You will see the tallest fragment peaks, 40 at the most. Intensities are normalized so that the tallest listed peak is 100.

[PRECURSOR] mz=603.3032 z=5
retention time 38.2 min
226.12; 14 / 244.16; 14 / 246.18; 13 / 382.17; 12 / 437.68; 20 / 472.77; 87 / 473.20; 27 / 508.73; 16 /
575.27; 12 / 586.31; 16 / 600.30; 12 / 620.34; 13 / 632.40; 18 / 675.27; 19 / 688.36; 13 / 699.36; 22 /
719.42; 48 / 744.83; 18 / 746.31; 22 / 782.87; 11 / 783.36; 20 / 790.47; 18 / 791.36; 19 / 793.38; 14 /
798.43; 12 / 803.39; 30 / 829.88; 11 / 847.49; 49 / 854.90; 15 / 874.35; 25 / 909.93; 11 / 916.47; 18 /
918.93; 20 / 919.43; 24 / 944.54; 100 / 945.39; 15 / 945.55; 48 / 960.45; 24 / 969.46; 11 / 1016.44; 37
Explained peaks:
y(2) +VK: 246.18
y(6): 632.40
y(7) +S: 719.42
y(8) +A: 790.47
y(9) +G: 847.49
y(10) +P: 944.54
y(10)^2: 472.77
b(6): 675.27
b(7) +A: 746.31
b(8) +Q: 874.35
b(8)^2: 437.68
b(9) +A: 945.39
b(9)^2: 473.20
b(10) +A: 1016.44
b(10)^2: 508.73
b(15)^2: 782.87
b(17)^2 +GS: 854.90
b(18)^2 +Q: 918.93
b(19)^2 +T: 969.46
b(18)-H2O^2: 909.93
b(19)-H2O^2: 960.45
internal PGA: 226.12
b(18)^2 iso1: 919.43
Possible peptides:
1) YSSHAEAQAAINALHGSQTMPGASSSLVVK (confidence 0.99)
Elemental formula: C128H206N38O44S; Share of listed intensity explained: 68%; Source protein: CUGBP Elav-like family member 4 (CELF4, Q9BZC1); Location: 199-228; Residues whose order the peaks leave open: Y1-E6, I11-H15, G16-S17, S25-V28, V29-K30

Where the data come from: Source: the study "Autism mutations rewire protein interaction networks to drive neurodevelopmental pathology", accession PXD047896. Taxonomy: Homo sapiens. The sample: method: Orbitrap Fusion Lumos, label-free. The enzyme used for digestion was trypsin. Fragmentation type: HCD.